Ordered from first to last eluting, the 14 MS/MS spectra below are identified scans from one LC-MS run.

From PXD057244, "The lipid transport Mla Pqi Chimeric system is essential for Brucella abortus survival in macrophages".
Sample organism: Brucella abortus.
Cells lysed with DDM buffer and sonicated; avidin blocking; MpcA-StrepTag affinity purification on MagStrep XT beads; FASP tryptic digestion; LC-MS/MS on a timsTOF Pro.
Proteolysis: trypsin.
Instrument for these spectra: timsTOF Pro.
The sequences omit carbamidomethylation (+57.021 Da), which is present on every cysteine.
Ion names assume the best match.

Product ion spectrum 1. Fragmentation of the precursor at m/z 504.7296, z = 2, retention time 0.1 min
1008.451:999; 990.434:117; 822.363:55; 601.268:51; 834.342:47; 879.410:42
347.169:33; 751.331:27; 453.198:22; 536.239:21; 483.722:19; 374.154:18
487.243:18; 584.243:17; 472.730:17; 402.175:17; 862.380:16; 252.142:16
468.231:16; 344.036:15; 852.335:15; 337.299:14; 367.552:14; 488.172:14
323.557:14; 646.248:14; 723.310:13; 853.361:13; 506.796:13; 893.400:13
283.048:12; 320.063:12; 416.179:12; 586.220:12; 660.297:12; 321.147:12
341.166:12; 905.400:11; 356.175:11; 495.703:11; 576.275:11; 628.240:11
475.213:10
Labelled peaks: y4++ 252.14, y3+ 347.17, b5-H2O+ 488.17, y5-NH3+ 601.27, b8+ 834.34, y8-NH3+ 862.38, y8+ 879.41, parent+ 1008.45
Top candidate: EGGFDRGDR
Reliability: strong, 90%
PTMs: none
Calculated monoisotopic mass: 1007.4421 Da
Protein match: Small ribosomal subunit protein bS6 (rpsF, Q57ER2)
Species: Brucella abortus
Neutral mass: 1007.445 Da

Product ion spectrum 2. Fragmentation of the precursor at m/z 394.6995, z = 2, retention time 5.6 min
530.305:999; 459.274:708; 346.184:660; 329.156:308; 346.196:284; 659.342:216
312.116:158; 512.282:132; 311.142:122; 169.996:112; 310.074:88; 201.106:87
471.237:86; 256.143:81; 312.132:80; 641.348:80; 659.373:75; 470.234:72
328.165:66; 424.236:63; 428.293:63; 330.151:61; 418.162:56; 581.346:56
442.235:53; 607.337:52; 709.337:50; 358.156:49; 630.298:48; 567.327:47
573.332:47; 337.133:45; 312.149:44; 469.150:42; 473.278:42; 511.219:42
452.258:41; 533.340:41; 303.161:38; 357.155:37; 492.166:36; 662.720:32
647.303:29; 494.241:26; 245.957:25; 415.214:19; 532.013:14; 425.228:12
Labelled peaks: b3-H2O+ 312.12, y3-NH3+ 329.16, y3+ 346.18, y4-NH3+ 442.24, y4+ 459.27, y5+ 530.31, y6-H2O+ 641.35, y6+ 659.34
Top candidate: EEAINGR
Reliability: very strong, 99%
PTMs: none
Calculated monoisotopic mass: 787.3824 Da
Protein match: Sugar ABC transporter, periplasmic sugar-binding protein (BruAb1_0230, Q57FE7)
Species: Brucella abortus
Neutral mass: 787.384 Da

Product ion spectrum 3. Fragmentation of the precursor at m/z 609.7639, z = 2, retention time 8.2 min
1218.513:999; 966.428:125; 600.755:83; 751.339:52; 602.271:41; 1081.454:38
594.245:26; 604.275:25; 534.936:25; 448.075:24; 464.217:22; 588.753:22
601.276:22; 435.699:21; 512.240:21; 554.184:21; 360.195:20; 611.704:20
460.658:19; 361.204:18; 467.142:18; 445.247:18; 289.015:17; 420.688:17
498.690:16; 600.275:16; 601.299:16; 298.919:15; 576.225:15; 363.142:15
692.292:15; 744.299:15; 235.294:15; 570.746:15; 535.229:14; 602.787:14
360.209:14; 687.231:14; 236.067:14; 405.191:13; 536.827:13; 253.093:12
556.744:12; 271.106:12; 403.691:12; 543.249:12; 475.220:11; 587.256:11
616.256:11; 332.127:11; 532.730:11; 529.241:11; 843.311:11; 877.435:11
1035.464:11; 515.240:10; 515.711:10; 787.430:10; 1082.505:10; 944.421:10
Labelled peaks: b2+ 253.09, y3+ 360.20, y4+ 475.22, parent-H2O++ 600.76, y5+ 604.28, b6+ 744.30, y6+ 751.34, y8+ 966.43, y9+ 1081.45, parent+ 1218.51
Top candidate: HDSQFEDQGR
Reliability: very strong, 99%
PTMs: none
Calculated monoisotopic mass: 1217.5061 Da
Protein match: SPOR domain-containing protein (BruAb1_0890, Q57DM9)
Species: Brucella abortus
Neutral mass: 1217.513 Da

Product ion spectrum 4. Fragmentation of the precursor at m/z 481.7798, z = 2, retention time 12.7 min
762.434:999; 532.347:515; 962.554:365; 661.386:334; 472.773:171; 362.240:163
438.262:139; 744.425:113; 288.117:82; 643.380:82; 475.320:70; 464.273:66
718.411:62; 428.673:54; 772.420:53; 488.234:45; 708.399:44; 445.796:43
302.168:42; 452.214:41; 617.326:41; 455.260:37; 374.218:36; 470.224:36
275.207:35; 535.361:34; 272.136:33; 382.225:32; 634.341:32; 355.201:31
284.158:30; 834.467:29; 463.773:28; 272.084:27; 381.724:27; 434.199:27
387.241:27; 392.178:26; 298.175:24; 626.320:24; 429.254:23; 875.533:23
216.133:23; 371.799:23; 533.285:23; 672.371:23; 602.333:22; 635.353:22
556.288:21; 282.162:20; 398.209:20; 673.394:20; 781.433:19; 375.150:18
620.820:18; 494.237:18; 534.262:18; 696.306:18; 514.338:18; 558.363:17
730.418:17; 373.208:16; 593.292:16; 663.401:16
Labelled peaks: internal-SK 216.13, y2+ 275.21, b3-H2O+ 284.16, internal-TEG 288.12, b3+ 302.17, y3+ 362.24, y7-NH3++ 373.21, y7++ 381.72, y8-H2O++ 429.25, y8++ 438.26, b5-H2O+ 470.22, parent-H2O++ 472.77, y4+ 475.32, b5+ 488.23, y5-H2O+ 514.34, y5+ 532.35, y6-H2O+ 643.38, y6+ 661.39, y7-H2O+ 744.43, y7+ 762.43, y8+ 875.53, parent+ 962.55
Top candidate: SLTEGLSKK
Reliability: very strong, 99%
PTMs: none
Calculated monoisotopic mass: 961.5444 Da
Protein match: Large ribosomal subunit protein uL2 (rplB, Q57CR1)
Species: Brucella abortus
Neutral mass: 961.545 Da

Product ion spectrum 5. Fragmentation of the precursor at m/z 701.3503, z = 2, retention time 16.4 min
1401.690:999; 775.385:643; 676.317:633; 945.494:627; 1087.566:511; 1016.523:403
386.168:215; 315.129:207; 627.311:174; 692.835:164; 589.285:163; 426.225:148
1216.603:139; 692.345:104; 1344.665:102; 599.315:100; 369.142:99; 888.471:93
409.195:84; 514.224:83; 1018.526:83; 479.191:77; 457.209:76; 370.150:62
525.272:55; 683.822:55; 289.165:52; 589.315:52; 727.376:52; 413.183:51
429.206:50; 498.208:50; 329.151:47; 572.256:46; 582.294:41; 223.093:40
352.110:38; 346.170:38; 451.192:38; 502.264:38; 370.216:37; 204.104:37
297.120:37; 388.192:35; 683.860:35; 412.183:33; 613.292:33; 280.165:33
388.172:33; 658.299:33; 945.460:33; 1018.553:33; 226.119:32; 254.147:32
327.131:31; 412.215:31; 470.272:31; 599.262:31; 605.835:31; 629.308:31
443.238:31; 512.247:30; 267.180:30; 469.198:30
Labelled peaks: y2+ 289.17, b3-H2O+ 297.12, b3+ 315.13, b4-NH3+ 369.14, b4+ 386.17, y6++ 388.19, y3-NH3+ 409.20, y3+ 426.23, b5+ 457.21, b6+ 514.22, y4-NH3+ 572.26, y4+ 589.29, a7+ 599.32, b7+ 627.31, y5-H2O+ 658.30, y5+ 676.32, parent-H2O++ 692.35, parent-NH3++ 692.84, y6+ 775.39, y7+ 888.47, y8+ 945.49, y9+ 1016.52, y10+ 1087.57, y11+ 1216.60, y12+ 1344.67, parent+ 1401.69
Top candidate: GQEAAGIVSYHNR
Reliability: very strong, 99%
PTMs: none
Calculated monoisotopic mass: 1400.6797 Da
Protein match: Amidophosphoribosyltransferase (purF, Q57ES1)
Species: Brucella abortus
Neutral mass: 1400.686 Da

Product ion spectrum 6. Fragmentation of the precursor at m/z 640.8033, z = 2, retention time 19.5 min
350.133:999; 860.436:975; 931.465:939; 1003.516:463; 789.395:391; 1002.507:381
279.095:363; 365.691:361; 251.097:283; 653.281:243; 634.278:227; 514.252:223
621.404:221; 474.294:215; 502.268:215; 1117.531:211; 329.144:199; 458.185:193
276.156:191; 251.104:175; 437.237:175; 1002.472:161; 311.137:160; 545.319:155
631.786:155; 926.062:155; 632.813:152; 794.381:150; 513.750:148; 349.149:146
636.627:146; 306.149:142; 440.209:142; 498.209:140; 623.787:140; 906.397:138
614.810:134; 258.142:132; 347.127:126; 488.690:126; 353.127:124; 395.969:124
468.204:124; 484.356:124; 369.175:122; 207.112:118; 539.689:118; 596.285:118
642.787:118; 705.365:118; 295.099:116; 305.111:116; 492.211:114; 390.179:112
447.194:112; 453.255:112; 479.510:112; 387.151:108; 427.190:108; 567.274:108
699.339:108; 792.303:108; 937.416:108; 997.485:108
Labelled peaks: a2+ 251.10, y2-H2O+ 258.14, y2+ 276.16, b2+ 279.10, internal-DAAA 329.14, b3+ 350.13, internal-AADE 387.15, y4+ 474.29, b5+ 492.21, y5+ 545.32, y7+ 789.40, y8+ 860.44, b9+ 906.40, y9+ 931.47, y10+ 1002.51, y10+ iso1 1003.52, y11+ 1117.53
Top candidate: YDAAADEAVVEK
Reliability: very strong, 99%
PTMs: none
Calculated monoisotopic mass: 1279.5932 Da
Protein match: DUF2853 domain-containing protein (BruAb1_1395, Q57CA8)
Species: Brucella abortus
Neutral mass: 1279.592 Da

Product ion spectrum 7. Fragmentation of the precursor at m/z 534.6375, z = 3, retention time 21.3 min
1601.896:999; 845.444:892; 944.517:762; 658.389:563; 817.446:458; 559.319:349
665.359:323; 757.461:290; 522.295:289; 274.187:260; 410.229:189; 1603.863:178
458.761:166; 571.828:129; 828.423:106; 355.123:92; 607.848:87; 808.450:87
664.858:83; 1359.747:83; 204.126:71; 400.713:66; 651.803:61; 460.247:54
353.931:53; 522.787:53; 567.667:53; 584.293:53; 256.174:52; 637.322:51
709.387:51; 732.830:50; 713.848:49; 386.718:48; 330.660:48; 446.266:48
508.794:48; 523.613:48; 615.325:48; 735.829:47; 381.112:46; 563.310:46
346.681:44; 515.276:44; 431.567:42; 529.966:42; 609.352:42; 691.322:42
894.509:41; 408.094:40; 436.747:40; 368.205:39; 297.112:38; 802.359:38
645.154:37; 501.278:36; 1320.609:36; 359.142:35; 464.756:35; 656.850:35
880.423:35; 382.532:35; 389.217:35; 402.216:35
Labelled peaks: y2+ 274.19, y3+ 389.22, y4+ 460.25, b8++ 522.30, y5+ 559.32, b9-NH3++ 563.31, b9++ 571.83, y6+ 658.39, b11++ 664.86, y7+ 757.46, a6+ 817.45, b6-NH3+ 828.42, b6+ 845.44, y8+ 894.51, b7+ 944.52, parent+ 1601.90
Top candidate: KRPYYHVVVADVR
Reliability: very strong, 99%
PTMs: none
Calculated monoisotopic mass: 1600.8838 Da
Protein match: Small ribosomal subunit protein bS16 (rpsP, Q57B65)
Species: Brucella abortus
Neutral mass: 1600.891 Da

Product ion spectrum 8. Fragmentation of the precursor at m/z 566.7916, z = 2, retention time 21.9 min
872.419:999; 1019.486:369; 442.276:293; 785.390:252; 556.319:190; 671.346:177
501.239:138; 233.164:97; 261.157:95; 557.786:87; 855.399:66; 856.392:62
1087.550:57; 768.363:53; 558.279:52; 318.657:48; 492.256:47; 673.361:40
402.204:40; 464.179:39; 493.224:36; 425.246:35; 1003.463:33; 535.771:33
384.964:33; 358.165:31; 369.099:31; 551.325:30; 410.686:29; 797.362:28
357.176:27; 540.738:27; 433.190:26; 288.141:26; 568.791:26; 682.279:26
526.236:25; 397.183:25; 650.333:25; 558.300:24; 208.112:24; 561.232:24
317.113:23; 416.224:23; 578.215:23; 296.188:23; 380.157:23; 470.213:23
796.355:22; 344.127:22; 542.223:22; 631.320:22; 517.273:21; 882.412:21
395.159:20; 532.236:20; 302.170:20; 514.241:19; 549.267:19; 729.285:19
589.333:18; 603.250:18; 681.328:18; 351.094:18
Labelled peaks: a2+ 233.16, b2+ 261.16, y4-NH3+ 425.25, y4+ 442.28, internal-FSND 464.18, y9-H2O++ 501.24, y5+ 556.32, parent-H2O++ 557.79, parent-NH3++ 558.28, y6+ 671.35, y7-NH3+ 768.36, y7+ 785.39, y8-NH3+ 855.40, y8+ 872.42, y9+ 1019.49
Top candidate: LFSNDNPAVR
Reliability: very strong, 99%
PTMs: none
Calculated monoisotopic mass: 1131.5673 Da
Protein match: UbiH/COQ6 monooxygenase family (BruAb1_1875, Q57AZ7)
Species: Brucella abortus
Neutral mass: 1131.569 Da

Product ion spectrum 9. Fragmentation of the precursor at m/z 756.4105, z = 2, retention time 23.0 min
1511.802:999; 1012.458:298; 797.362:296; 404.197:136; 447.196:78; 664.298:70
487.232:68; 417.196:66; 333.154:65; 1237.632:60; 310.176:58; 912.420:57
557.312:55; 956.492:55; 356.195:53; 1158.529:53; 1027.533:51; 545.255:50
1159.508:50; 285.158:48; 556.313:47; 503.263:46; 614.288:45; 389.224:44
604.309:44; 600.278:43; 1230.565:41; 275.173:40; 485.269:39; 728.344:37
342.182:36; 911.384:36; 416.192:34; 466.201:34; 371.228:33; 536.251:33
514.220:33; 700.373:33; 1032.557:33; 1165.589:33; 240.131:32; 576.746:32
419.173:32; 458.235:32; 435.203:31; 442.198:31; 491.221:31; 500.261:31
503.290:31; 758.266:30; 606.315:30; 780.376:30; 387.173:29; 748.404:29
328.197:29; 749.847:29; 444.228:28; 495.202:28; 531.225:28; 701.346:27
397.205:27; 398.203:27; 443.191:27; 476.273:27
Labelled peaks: y2+ 275.17, b3+ 371.23, b4+ 485.27, y4+ 503.29, b5+ 556.31, y6-H2O+ 728.34, y8+ 956.49, y9+ 1027.53, b11+ 1237.63, parent+ 1511.80
Top candidate: LKENAPLNELDQK
Reliability: strong, 90%
PTMs: none
Calculated monoisotopic mass: 1510.7991 Da
Protein match: Oxidoreductase, FMN-binding (BruAb2_0331, Q579C2)
Species: Brucella abortus
Neutral mass: 1510.806 Da

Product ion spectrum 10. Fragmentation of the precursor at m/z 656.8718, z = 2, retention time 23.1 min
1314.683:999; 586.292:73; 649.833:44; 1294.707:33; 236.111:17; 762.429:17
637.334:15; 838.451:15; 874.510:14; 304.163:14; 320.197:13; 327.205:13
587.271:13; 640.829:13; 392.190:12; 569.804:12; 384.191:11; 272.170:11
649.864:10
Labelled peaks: y2+ 272.17, b10++ 569.80, b5+ 586.29
Top candidate: RQSVDITLQPR
Reliability: strong, 90%
PTMs: none
Calculated monoisotopic mass: 1311.7259 Da
Protein match: DNA-binding response regulator (BruAb1_0631, Q57EC8)
Species: Brucella abortus
Neutral mass: 1311.729 Da

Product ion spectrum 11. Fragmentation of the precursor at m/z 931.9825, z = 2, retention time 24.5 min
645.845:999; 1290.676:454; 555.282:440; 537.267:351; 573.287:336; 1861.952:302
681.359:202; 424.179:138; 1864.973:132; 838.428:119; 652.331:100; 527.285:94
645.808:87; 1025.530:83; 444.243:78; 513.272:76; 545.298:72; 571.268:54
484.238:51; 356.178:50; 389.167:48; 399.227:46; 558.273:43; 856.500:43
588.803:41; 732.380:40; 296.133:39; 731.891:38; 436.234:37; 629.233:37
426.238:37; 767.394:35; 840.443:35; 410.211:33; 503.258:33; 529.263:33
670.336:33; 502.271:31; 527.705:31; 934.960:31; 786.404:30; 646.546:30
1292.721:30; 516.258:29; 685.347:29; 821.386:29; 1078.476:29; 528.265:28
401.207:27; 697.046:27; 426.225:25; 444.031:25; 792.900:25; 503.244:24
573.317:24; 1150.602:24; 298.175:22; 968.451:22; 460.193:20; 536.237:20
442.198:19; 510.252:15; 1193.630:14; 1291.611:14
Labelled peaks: y3-NH3+ 298.18, b4+ 401.21, b5-H2O+ 484.24, y11++ 513.27, b6-H2O+ 555.28, b6+ 573.29, y13-NH3++ 588.80, y14++ 645.85, b7-H2O+ 652.33, b7+ 670.34, y15++ 681.36, y16++ 731.89, b8+ 767.39, y8+ 786.40, b9+ 838.43, y11+ 1025.53, y13+ 1193.63, y14+ 1290.68
Top candidate: GETITAPPAPAAAQNASAPK
Reliability: strong, 90%
PTMs: none
Calculated monoisotopic mass: 1861.9534 Da
Protein match: Dehydrogenase complex, E2 component, dihydrolipoamide acetyltransferase (BruAb2_1023, F8WJQ8)
Species: Brucella abortus
Neutral mass: 1861.950 Da

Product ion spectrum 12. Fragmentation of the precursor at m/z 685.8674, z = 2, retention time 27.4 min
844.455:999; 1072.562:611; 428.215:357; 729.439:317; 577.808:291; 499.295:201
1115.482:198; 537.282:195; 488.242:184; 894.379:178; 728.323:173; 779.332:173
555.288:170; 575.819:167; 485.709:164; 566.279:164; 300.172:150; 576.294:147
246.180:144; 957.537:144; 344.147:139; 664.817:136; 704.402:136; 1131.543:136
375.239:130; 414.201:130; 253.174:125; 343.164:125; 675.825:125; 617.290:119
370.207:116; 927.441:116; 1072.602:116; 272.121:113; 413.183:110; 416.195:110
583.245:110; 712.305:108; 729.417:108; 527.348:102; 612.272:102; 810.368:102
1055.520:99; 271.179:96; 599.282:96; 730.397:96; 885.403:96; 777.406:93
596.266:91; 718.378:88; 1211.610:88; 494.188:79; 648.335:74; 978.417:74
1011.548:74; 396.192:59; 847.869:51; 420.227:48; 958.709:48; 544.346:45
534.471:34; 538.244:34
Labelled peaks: y2+ 246.18, internal-IDN 343.16, internal-DID 344.15, internal-AQAV 370.21, b5-H2O+ 396.19, b5+ 414.20, y5+ 544.35, y11-NH3++ 577.81, y7+ 729.42, b9-NH3+ 810.37, y8+ 844.46, y9+ 957.54, y10-NH3+ 1055.52, y10+ 1072.56, y12-NH3+ 1211.61
Top candidate: AAGVDIDNAQAVVK
Reliability: strong, 90%
PTMs: none
Calculated monoisotopic mass: 1369.7201 Da
Protein match: Uncharacterized protein (BruAb2_0236, Q579L0)
Species: Brucella abortus
Neutral mass: 1369.720 Da

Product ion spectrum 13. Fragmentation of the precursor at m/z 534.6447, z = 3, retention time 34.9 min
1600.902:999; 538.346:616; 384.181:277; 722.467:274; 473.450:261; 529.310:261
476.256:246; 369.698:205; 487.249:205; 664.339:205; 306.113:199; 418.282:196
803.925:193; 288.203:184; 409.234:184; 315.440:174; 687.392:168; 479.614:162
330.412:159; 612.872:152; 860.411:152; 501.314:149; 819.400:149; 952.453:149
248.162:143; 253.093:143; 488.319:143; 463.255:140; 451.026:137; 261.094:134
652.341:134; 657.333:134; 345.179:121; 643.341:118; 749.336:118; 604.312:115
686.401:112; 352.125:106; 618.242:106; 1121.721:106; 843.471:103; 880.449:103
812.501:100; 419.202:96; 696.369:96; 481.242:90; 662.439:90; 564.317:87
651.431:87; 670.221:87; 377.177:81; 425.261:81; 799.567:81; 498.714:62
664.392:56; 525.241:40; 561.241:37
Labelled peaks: y2+ 288.20, b3+ 345.18, b7++ 384.18, y7++ 418.28, y3+ 425.26, b9++ 476.26, y4+ 538.35, y5+ 651.43, b6+ 652.34, y6+ 722.47, b8+ 880.45
Top candidate: TKDHAVDIALLHLR
Reliability: very strong, 99%
PTMs: none
Calculated monoisotopic mass: 1600.9049 Da
Protein match: Acetyltransferase, GNAT family (BruAb1_1881, Q57AZ1)
Species: Brucella abortus
Neutral mass: 1600.912 Da

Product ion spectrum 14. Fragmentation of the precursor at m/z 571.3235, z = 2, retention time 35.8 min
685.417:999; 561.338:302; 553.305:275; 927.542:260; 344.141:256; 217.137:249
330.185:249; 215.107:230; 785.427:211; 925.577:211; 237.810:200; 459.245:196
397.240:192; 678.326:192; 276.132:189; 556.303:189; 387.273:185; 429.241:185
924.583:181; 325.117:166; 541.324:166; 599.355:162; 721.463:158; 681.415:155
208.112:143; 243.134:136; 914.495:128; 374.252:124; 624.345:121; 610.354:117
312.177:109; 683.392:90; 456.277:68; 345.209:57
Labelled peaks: y2+ 312.18, b3+ 344.14, y3+ 459.25, b6+ 683.39, y5+ 685.42, y7+ 927.54
Top candidate: VDEIILFHR
Reliability: very strong, 99%
PTMs: none
Calculated monoisotopic mass: 1140.6291 Da
Protein match: Chaperone protein ClpB (clpB, Q57B27)
Species: Brucella abortus
Neutral mass: 1140.632 Da